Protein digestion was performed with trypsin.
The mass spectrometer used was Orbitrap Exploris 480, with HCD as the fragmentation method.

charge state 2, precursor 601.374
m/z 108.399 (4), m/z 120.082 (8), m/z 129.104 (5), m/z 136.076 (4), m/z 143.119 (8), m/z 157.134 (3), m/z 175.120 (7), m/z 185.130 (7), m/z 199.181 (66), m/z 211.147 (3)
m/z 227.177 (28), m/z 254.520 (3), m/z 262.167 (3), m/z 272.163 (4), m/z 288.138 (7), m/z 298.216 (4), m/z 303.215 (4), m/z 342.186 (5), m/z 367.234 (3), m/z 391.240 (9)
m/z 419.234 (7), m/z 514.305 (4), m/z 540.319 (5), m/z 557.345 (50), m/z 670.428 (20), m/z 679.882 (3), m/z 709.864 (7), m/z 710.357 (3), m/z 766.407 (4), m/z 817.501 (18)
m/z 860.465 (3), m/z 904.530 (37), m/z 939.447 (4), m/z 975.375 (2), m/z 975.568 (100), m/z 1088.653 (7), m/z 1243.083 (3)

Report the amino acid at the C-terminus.
R (arginine).

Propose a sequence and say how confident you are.
IIASFLPTAIR [99%]

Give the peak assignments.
[(120.082, "imm. F"), (157.134, "internal IA-CO"), (175.120, "y1"), (185.130, "internal IA"), (199.181, "a2"), (211.147, "internal LP"), (227.177, "b2"), (272.163, "internal IAS"), (298.216, "b3"), (367.234, "b4-H2O"), (419.234, "internal IASF"), (514.305, "b5-H2O"), (540.319, "y5-NH3"), (557.345, "y5"), (670.428, "y6"), (817.501, "y7"), (904.530, "y8"), (975.568, "y9"), (1088.653, "y10")]